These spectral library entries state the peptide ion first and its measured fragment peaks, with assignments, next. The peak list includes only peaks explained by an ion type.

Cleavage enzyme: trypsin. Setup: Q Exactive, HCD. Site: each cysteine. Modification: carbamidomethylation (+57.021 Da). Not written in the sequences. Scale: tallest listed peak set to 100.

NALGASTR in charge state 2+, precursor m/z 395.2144
* 141.066 -> 21 <int(AS-H2O)>
* 158.093 -> 67 <a(2)>
* 159.076 -> 2 <int(AS)>
* 169.061 -> 2 <b(2)-NH3>
* 171.113 -> 3 <int(LG)>
* 175.119 -> 24 <y(1)>
* 186.088 -> 26 <b(2)>
* 189.087 -> 2 <int(ST)>
* 242.150 -> 7 <int(ALG)>
* 259.140 -> 7 <y(2)-NH3>
* 276.167 -> 4 <y(2)>
* 281.161 -> 5 <b(3)-H2O>
* 282.144 -> 6 <b(3)-NH3>
* 299.171 -> 12 <b(3)>
* 346.172 -> 6 <y(3)-NH3>
* 363.199 -> 9 <y(3)>
* 434.236 -> 10 <y(4)>
* 473.248 -> 3 <y(5)-H2O>
* 474.232 -> 6 <y(5)-NH3>
* 491.258 -> 100 <y(5)>
* 586.332 -> 2 <y(6)-H2O>
* 587.319 -> 3 <y(6)-NH3>
* 604.342 -> 63 <y(6)>
How sure: 0.99